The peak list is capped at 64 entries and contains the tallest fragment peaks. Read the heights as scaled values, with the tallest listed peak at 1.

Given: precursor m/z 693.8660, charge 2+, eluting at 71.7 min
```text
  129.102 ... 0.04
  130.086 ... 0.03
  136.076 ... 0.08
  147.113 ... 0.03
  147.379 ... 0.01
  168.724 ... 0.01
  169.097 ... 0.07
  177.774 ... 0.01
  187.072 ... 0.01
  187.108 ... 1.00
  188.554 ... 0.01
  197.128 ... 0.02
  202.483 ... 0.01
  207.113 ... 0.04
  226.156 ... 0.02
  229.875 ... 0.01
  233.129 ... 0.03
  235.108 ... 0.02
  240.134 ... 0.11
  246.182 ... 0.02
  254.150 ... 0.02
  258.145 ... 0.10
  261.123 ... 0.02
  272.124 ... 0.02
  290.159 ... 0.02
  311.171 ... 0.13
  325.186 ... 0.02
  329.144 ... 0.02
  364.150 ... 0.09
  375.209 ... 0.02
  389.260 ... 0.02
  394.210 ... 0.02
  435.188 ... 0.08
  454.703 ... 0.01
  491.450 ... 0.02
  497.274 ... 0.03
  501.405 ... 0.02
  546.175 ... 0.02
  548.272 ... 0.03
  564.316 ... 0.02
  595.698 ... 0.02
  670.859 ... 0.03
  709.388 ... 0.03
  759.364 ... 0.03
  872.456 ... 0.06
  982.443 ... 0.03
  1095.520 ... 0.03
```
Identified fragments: y2 +PA 187.11; y3 +A 258.15; y6 +PAA 497.27; b2 +YA 235.11; b3 +E 364.15; b4 +A 435.19; b5 +I 548.27; y2-H2O 169.10; y3-H2O 240.13; y4-H2O 311.17; b9-H2O 872.46; a2 207.11; internal AEA 272.12; imm. Y 136.08
Suggested sequence: YAEAIGLTAPAAAPA
Match confidence: confident
Not ruled out: none
Monoisotopic mass: 1385.7191 Da | Error: -1.2 ppm | Share of listed intensity explained: 74% | Bonds covered: 7 of 14 | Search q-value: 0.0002 | Protein: Gas vesicle protein A (gvpA, A0A2K8UIN4) | Residues: 58-72 | Organism: Candidatus Thiodictyon | Order taken from the database: Y1-A2, G6-A9, P10-A12, P14-A15

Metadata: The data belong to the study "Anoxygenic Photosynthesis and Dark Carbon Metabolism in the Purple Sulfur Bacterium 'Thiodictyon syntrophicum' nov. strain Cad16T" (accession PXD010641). The biological material was derived from Candidatus Thiodictyon syntrophicum str. Cad16. Sample details: strain: Cad16T; genome: GCA_002813775.1; material: cells from in situ dialysis bag culture; medium: autotrophic Pfennig's medium II; setting: Lake Cadagno chemocline, in situ. Protease: trypsin. Instrument and fragmentation method: Q Exactive, HCD.